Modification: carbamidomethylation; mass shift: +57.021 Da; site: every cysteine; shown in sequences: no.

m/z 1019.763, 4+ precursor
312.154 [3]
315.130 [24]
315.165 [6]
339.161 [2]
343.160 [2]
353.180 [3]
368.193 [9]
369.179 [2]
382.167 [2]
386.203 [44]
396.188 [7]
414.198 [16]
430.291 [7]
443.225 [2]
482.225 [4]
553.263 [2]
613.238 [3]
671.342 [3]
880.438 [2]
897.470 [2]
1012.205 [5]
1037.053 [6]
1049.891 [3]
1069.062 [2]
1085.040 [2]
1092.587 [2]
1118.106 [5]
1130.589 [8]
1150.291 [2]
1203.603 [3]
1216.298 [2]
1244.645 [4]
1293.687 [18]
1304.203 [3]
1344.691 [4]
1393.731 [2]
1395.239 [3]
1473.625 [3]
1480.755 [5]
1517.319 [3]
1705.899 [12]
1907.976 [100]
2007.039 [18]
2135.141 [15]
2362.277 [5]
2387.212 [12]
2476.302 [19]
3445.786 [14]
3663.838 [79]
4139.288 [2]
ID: AGEGVGCGNEIEDAIKNGAVKVPSWPLYYALNTGDVRR
Confidence: good
Elemental formula: C178H279N51O57S
Calculated mass: 4075.0222 Da
Matched intensity: 61%
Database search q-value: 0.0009
Source protein: Uncharacterized protein (NVIE_013660, A0A060HJZ5)
Neutral mass: 4075.023 Da
Residues whose order the peaks leave open: A1-G4, G6-C7, G8-K16, G18-V20, P23-L27, Y28-D35, V36-R38
Fragment annotation: b4+ at 315.130, int(GEGV) at 343.160, a5+ at 386.203, b5-H2O+ at 396.188, b5+ at 414.198, y3+ at 430.291, y11+++ at 443.225, b7-H2O+ at 613.238, b22++ at 1085.040, y23-H2O++ at 1293.687, y14-H2O+ at 1705.899, y16+ at 1907.976, y17+ at 2007.039, y18+ at 2135.141, y21+ at 2362.277, y22+ at 2476.302, y31+ at 3445.786

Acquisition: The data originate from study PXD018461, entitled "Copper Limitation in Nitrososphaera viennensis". Species sampled: Nitrososphaera viennensis EN76. Conditions of this sample: strain: EN76; material: cells; treatment: copper limitation (TETA chelator); time: 13 days; extract: TRIzol protein extract. The protein sample was treated with trypsin for digestion. Acquired on Q Exactive Plus. Fragment m/z values are singly charged equivalents where a charge could be assigned, and as recorded otherwise.